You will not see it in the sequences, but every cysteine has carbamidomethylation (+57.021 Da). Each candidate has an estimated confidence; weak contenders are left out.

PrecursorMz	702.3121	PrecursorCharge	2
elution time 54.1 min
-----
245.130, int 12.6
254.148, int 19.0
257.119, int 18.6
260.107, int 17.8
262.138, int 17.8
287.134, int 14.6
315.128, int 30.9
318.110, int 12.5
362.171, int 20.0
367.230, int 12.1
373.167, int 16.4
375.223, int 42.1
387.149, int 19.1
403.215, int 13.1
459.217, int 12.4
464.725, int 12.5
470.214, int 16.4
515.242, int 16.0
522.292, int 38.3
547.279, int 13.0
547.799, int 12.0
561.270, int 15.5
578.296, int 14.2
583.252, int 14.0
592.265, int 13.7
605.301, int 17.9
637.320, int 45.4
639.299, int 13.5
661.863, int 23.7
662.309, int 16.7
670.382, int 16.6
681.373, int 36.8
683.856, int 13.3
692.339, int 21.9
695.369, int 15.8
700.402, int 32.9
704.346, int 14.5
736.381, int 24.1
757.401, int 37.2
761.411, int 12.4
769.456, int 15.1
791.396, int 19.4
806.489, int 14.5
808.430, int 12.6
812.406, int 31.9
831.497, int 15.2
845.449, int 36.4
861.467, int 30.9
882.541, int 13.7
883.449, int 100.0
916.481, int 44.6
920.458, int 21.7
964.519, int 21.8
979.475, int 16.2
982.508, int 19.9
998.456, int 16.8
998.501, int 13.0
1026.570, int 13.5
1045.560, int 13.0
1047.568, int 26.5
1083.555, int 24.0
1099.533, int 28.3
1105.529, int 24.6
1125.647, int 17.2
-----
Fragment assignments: 262.14 = y2, 375.22 = y3, 522.29 = y4, 637.32 = y5, 736.38 = y6, 883.45 = y7, 998.50 = y8, 1099.53 = y9, 362.17 = DFV internal
Best hit: SGCTDFVDFIDK
Assignment confidence: 99%
Mods: only the fixed ones; Elemental formula: C61H90N14O22S; Error: +1.5 ppm; Order not fixed by the main ion series: S1-C3, D11-K12

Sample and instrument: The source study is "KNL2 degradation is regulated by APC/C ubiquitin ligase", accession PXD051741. The sample was prepared from Arabidopsis thaliana. Sample details: extract: IgG bead affinity purification, in-gel tryptic digest. Digest: trypsin. Acquisition was done on maXis.